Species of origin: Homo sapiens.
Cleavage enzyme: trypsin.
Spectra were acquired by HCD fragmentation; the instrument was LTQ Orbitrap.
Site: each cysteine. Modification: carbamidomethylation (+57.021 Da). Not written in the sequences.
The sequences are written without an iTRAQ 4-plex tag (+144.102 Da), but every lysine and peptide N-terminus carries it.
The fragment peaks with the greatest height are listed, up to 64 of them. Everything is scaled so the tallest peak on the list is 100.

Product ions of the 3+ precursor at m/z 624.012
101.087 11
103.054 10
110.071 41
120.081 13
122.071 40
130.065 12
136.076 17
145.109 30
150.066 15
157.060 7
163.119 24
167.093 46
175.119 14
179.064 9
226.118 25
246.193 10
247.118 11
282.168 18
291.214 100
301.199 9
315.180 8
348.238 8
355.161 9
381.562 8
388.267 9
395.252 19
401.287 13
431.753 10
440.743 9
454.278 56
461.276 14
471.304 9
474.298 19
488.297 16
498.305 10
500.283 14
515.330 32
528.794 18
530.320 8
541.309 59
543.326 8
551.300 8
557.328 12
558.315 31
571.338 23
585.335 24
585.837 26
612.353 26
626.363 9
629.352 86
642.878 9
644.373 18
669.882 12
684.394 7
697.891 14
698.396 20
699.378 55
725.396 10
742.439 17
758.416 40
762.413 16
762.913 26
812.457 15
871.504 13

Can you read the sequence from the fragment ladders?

The 3+ precursor at m/z 624.012 corresponds to a neutral mass of 1869.014 Da.

y series, C-terminal end first, starting from the mass of water plus a proton (19.018):
y1 291.214: +272.196 = K(+144.10)
y2 454.278: +163.064 = Y
y3 541.309: +87.031 = S
y5 699.378: +158.069 = a gap that could be A + S, or G + T
y6 812.457: +113.079 = L/I
From the final y ion to the full peptide (MH+): 1057.56 = a stretch of undetermined residues

From the N-terminus, the b series, with one proton (1.007) as its origin:
b1 282.168: +281.161 = H with the terminal +144.10
b2 395.252: +113.084 = L/I
b3 558.315: +163.063 = Y
b4 629.352: +71.037 = A
b5 742.439: +113.087 = L/I

Joining the ladders at b 742.439 and y 812.457: 316.13 = a gap that could be C(+57.02) + R

Combined: HLYAL<gap 316.13>L<gap 158.069>SYK. These steps give only the mass of each gap. Each L may be isoleucine.

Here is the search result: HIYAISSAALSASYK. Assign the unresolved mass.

316.13 = SSAA (calculated 316.138)
158.069 = SA (calculated 158.069)
The whole peptide comes to 1869.024 Da, against 1869.014 measured.

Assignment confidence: 99%
Ions assigned:
y1	291.214
y2	454.278
y3	541.309
y5	699.378
y6	812.457
b1	282.168
b2	395.252
b3	558.315
b4	629.352
b4^2	315.180
b5	742.439
a3	530.320
internal IYAI	461.276
H immonium	110.071
Y immonium	136.076
cleaved tag	145.109